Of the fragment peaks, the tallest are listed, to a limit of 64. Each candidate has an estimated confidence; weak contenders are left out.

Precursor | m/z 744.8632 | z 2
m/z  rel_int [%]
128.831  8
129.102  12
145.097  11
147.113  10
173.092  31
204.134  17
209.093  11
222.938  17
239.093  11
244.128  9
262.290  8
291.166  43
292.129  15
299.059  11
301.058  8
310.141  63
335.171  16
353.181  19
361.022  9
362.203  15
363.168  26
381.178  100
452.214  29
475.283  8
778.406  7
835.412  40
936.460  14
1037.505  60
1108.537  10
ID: (-17.03)-QPTAATTGSSELASGK
ID confidence: 99%
Other possibilities: none
Calculated monoisotopic mass: 1487.7104 Da; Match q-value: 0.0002; Order not fixed by the main ion series: Q1-P2, S9-E11
Peaks accounted for:
129.102	y1-18
145.097	TA-28 internal
147.113	y1
173.092	TA internal
204.134	y2
209.093	b2
244.128	TAA internal
291.166	y3
292.129	b3-18
310.141	b3
353.181	a4
362.203	y4
363.168	b4-18
381.178	b4
452.214	b5
475.283	y5
778.406	y8
835.412	y9
936.460	y10
1037.505	y11
1108.537	y12

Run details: In terms of species, the sample is from Verticillium dahliae JR2. Mycelium grown 5 days in potato dextrose medium; protein extraction, GFP-Trap agarose pull-down, chloroform-methanol extraction, trypsin digest with RapiGest, StageTip cleanup; nanoLC-MS/MS on Q Exactive HF (HCD), MaxQuant/Perseus label-free analysis. Cleaved with trypsin. The experiment used Q Exactive HF as its mass spectrometer. The peak lists were processed by MaxQuant, which moves fragments of known charge to their 1+ m/z.